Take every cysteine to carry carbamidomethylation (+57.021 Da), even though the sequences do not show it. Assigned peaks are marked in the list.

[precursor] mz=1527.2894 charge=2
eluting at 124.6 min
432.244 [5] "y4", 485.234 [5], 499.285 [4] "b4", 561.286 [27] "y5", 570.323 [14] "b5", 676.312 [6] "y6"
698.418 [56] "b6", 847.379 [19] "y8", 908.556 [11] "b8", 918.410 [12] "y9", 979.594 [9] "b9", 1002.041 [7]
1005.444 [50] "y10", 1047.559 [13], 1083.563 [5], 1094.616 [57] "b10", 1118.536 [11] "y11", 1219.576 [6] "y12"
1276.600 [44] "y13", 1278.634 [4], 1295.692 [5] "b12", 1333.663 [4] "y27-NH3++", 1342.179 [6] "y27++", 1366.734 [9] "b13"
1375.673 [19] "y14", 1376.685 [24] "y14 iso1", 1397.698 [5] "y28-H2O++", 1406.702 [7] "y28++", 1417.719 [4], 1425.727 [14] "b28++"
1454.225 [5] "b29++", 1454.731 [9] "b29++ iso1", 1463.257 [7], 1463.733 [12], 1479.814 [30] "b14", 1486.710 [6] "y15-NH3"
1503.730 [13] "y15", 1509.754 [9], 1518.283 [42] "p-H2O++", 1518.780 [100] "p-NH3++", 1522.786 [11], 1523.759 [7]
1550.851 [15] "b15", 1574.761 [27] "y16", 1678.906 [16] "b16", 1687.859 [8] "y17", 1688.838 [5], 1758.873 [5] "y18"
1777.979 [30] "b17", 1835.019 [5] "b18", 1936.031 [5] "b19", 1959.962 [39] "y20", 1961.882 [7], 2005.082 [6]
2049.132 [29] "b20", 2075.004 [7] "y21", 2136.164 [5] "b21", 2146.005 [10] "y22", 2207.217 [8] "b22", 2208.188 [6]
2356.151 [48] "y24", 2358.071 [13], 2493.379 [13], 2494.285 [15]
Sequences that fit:
- IKEQAKPIADSNAIAQVGTISAGNDEEVGK - 99%
Molecular formula: C129H217N37O48
Error: -1.1 ppm
Share of listed intensity explained: 86%
Bond coverage: 24 of 29
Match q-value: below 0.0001

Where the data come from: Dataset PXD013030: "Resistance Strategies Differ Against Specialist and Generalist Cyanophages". Recorded for this sample: organism: Synechococcus; treatment: cyanophage infection. Protease for the digest: trypsin. Measured on Q Exactive (HCD).